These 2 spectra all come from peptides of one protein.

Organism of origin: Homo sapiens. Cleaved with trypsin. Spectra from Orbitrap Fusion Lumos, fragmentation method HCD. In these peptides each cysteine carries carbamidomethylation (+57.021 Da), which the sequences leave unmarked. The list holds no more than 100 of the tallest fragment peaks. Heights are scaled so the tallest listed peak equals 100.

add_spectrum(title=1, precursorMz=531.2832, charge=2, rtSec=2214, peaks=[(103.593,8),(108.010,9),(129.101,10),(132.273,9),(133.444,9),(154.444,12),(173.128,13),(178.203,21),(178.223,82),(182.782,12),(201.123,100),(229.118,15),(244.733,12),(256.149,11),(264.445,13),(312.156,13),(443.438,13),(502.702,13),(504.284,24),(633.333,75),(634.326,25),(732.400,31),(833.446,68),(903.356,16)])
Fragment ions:
504.284	y_3+
633.333	y_4+
732.400	y_5+
833.446	y_6+
229.118	b_2+
312.156	b_3-H2O+
201.123	a_2+
Candidate: DITVESK(+114.04)R
Assignment confidence: 99%

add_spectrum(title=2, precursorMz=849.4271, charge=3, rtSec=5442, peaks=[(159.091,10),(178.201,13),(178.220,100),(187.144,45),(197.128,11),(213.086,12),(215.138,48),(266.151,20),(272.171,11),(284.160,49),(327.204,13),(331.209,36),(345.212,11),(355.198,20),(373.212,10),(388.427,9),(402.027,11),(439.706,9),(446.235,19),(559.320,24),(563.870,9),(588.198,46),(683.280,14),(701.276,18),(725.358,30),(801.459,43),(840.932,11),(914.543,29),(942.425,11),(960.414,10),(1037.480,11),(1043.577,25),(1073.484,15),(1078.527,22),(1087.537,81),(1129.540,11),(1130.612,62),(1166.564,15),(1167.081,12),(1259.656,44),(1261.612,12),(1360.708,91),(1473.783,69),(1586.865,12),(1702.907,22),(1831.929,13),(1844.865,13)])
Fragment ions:
331.209	y_3+
446.235	y_4+
559.320	y_5+
801.459	y_6+
914.543	y_7+
1043.577	y_8+
1130.612	y_9+
1259.656	y_10+
1360.708	y_11+
1473.783	y_12+
1586.865	y_13+
1087.537	y_18++
1166.564	y_20++
215.138	b_2+
373.212	b_4+
960.414	b_9+
1073.484	b_10+
1078.527	y_18-H2O++
197.128	b_2-H2O+
284.160	b_3-H2O+
355.198	b_4-H2O+
187.144	a_2+
345.212	a_4+
213.086	int. PD
588.198	int. PDMED
Candidate: ITSAPDMEDILTESEIK(+114.04)LDGVR
Assignment confidence: 99%

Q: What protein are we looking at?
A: Translin-associated protein X (TSNAX, Q99598).

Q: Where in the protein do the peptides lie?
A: DITVESKR (62-69), ITSAPDMEDILTESEIKLDGVR (77-98).

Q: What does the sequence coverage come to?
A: 30 of 290 residues (10%).